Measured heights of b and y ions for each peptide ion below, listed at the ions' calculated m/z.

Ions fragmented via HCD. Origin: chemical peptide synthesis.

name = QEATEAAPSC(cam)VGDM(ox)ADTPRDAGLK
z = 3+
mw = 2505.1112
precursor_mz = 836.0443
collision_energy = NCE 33
|m/z|I(rel)|ion|
|-----|-----|-----|
|1362.632|2629|y13|
|1043.548|1514|y10|
|974.449|1669|y19 2+|
|972.511|1105|y9|
|938.930|2253|y18 2+|
|903.411|10000|y17 2+|
|857.484|3311|y8|
|811.369|1907|y15 2+|
|756.436|1653|y7|
|388.255|2661|y4|
|329.146|1923|b3|
|258.108|3188|b2|
|147.113|1635|y1|

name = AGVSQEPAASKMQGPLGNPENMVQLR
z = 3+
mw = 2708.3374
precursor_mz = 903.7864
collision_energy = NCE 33
|m/z|I(rel)|ion|
|-----|-----|-----|
|1683.831|1449|y15|
|1552.790|1307|y14|
|1552.779|1307|b16|
|1424.731|3879|y13|
|1367.710|2527|y12|
|1241.613|1176|y23 2+|
|1157.573|2479|y10|
|1157.562|2479|b12|
|1100.552|1763|y9|
|1069.546|5776|y20 2+|
|986.509|10000|y8|
|889.456|1437|y7|
|811.394|704|b9|
|760.413|2032|y6|
|572.267|1263|b6|
|515.330|931|y4|
|493.758|1980|y8 2+|
|416.262|1428|y3|
|315.166|1697|b4|
|228.134|1361|b3|
|175.119|2185|y1|
|129.066|499|b2|

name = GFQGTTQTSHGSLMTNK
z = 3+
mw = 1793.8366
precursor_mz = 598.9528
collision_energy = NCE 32
|m/z|I(rel)|ion|
|-----|-----|-----|
|1304.626|177|y12|
|1203.579|502|y11|
|1102.491|263|b11|
|1075.520|1793|y10|
|1045.470|116|b10|
|974.472|1725|y9|
|887.440|1746|y8|
|869.415|156|y16 2+|
|795.881|1583|y15 2+|
|750.381|3264|y7|
|731.851|10000|y14 2+|
|703.341|2001|y13 2+|
|693.360|735|y6|
|652.817|3213|y12 2+|
|606.328|569|y5|
|602.293|1411|y11 2+|
|592.273|77|b6|
|538.264|2666|y10 2+|
|523.239|84|b10 2+|
|493.244|1588|y4|
|491.225|83|b5|
|487.740|714|y9 2+|
|444.224|1381|y8 2+|
|390.177|378|b4|
|362.203|2593|y3|
|333.156|1062|b3|
|261.156|2274|y2|
|205.097|3950|b2|
|147.113|1375|y1|
|131.081|192|y2 2+|

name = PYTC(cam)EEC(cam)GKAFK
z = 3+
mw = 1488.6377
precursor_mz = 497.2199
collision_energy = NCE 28
|m/z|I(rel)|ion|
|-----|-----|-----|
|1128.481|647|y9|
|997.339|131|b8|
|968.451|1398|y8|
|940.318|92|b7|
|839.408|1052|y7|
|780.287|655|b6|
|710.365|1903|y6|
|696.800|6548|y11 2+|
|672.273|440|b11 2+|
|651.244|1232|b5|
|615.268|10000|y10 2+|
|598.739|785|b10 2+|
|564.744|2915|y9 2+|
|550.335|1674|y5|
|522.202|866|b4|
|493.313|175|y4|
|484.729|176|y8 2+|
|420.208|470|y7 2+|
|365.218|1022|y3|
|362.171|712|b3|
|355.686|1042|y6 2+|
|294.181|721|y2|
|275.671|158|y5 2+|
|261.123|1996|b2|
|147.113|1434|y1|

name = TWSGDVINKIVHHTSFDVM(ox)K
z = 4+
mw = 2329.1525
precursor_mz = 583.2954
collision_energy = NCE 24
|m/z|I(rel)|ion|
|-----|-----|-----|
|969.479|25|b17 2+|
|949.993|73|y16 2+|
|843.392|163|y7|
|842.946|175|y14 2+|
|786.404|208|y13 2+|
|744.391|560|b13 2+|
|743.709|681|y19 3+|
|742.344|180|y6|
|729.382|171|y12 2+|
|728.690|316|b19 3+|
|681.682|10000|y18 3+|
|679.678|23|b18 3+|
|675.862|88|b12 2+|
|665.335|119|y11 2+|
|652.672|673|y17 3+|
|646.655|84|b17 3+|
|646.283|66|b6|
|633.665|77|y16 3+|
|608.793|55|y10 2+|
|595.322|219|y15 3+|
|562.299|47|y14 3+|
|559.258|86|y9 2+|
|557.798|23|b10 2+|
|547.215|49|b5|
|530.279|67|b14 3+|
|524.605|59|y13 3+|
|496.597|53|b13 3+|
|490.729|351|y8 2+|
|393.217|285|y3|
|375.166|107|b3|
|294.148|40|y2|
|288.134|2340|b2|
|147.113|143|y1|

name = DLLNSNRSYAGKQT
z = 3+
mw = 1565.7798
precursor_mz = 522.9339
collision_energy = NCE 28
|m/z|I(rel)|ion|
|-----|-----|-----|
|1111.549|34|y10|
|900.453|142|b8|
|813.421|38|b7|
|754.373|161|y7|
|724.368|102|b13 2+|
|669.842|10000|y12 2+|
|667.341|236|y6|
|613.300|9492|y11 2+|
|556.278|2871|y10 2+|
|543.277|98|b5|
|512.762|534|y9 2+|
|504.278|950|y5|
|456.245|179|b4|
|455.741|133|y8 2+|
|450.730|92|b8 2+|
|433.241|655|y4|
|407.214|53|b7 2+|
|376.219|184|y3|
|342.202|876|b3|
|252.642|71|y5 2+|
|248.124|1122|y2|
|229.118|5669|b2|
|120.066|366|y1|

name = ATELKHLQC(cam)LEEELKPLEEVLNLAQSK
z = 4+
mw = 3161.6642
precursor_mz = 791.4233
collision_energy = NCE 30
|m/z|I(rel)|ion|
|-----|-----|-----|
|1340.742|4536|y12|
|1323.673|515|b11|
|1310.686|746|y22 2+|
|1243.689|932|y11|
|1195.617|3484|b20 2+|
|1194.630|462|b10|
|1146.083|3496|b19 2+|
|1130.605|2388|y10|
|1121.585|1538|y19 2+|
|1081.562|1332|b18 2+|
|1081.546|1332|b9|
|1041.570|1844|y18 2+|
|1001.563|2373|y9|
|997.534|1886|y25 3+|
|985.028|3630|y17 2+|
|954.520|1342|y24 3+|
|921.515|3022|b8|
|920.507|2864|y16 2+|
|916.825|853|y23 3+|
|911.972|1932|b15 2+|
|910.818|414|b23 3+|
|874.127|934|y22 3+|
|873.123|754|b22 3+|
|872.520|2452|y8|
|847.925|2700|b14 2+|
|835.109|880|b21 3+|
|797.414|2417|b20 3+|
|793.457|1743|b7|
|773.452|8574|y7|
|764.391|3357|b19 3+|
|734.922|1633|y13 2+|
|726.861|2075|b12 2+|
|721.377|1017|b18 3+|
|680.373|277|b6|
|678.363|887|b17 3+|
|670.875|3982|y12 2+|
|662.340|4490|b11 2+|
|660.367|10000|y6|
|597.819|2484|b10 2+|
|546.325|3201|y5|
|541.277|2029|b9 2+|
|461.261|1827|b8 2+|
|433.241|5073|y4|
|415.219|472|b4|
|387.229|1290|y7 2+|
|362.203|2041|y3|
|302.135|1095|b3|
|234.145|2861|y2|
|173.092|2239|b2|
|147.113|1071|y1|

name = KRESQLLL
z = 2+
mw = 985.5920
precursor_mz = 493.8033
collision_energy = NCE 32
|m/z|I(rel)|ion|
|-----|-----|-----|
|858.504|94|y7|
|855.505|1897|b7|
|742.421|10000|b6|
|629.337|3877|b5|
|501.278|328|b4|
|428.256|3206|b7 2+|
|371.714|9941|b6 2+|
|315.172|1233|b5 2+|
|285.203|443|b2|
|251.143|165|b4 2+|
|245.186|3906|y2|
|132.102|2107|y1|

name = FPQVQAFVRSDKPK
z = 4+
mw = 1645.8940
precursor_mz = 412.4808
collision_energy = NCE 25
|m/z|I(rel)|ion|
|-----|-----|-----|
|671.351|508|b6|
|637.864|347|y11 2+|
|600.314|815|b5|
|588.330|1321|y10 2+|
|580.814|2173|b10 2+|
|524.301|10000|y9 2+|
|500.616|846|y13 3+|
|488.782|6577|y8 2+|
|472.255|2871|b4|
|415.248|2795|y7 2+|
|373.187|2749|b3|
|372.261|726|y3|
|349.870|392|y9 3+|
|326.191|1052|y8 3+|
|245.128|674|b2|
|244.166|2285|y2|
|147.113|3064|y1|

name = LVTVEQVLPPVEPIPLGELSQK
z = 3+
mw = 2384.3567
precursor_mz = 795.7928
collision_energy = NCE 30
|m/z|I(rel)|ion|
|-----|-----|-----|
|1210.668|646|y11|
|1081.625|4294|y10|
|979.582|571|b9|
|882.529|2681|b8|
|871.488|10000|y8|
|808.967|473|y15 2+|
|774.436|1073|y7|
|769.445|1913|b7|
|752.424|6011|y14 2+|
|670.377|1265|b6|
|661.352|1680|y6|
|541.316|553|y10 2+|
|475.287|525|y4|
|436.248|5923|y8 2+|
|362.203|735|y3|
|213.160|613|b2|
|147.113|474|y1|

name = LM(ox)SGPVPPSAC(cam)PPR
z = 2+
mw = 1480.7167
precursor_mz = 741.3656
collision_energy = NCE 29
|m/z|I(rel)|ion|
|-----|-----|-----|
|1221.604|1875|y12|
|1134.572|579|y11|
|1113.507|73|b11|
|1077.551|1412|y10|
|980.498|165|y9|
|953.476|58|b10|
|882.439|2959|b9|
|881.430|10000|y8|
|784.377|492|y7|
|698.354|51|b7|
|687.324|142|y6|
|601.301|1105|b6|
|600.292|78|y5|
|567.790|52|y11 2+|
|529.255|238|y4|
|502.233|70|b5|
|441.219|1628|y8 2+|
|405.180|364|b4|
|369.224|596|y3|
|348.159|357|b3|
|261.127|995|b2|
|175.119|92|y1|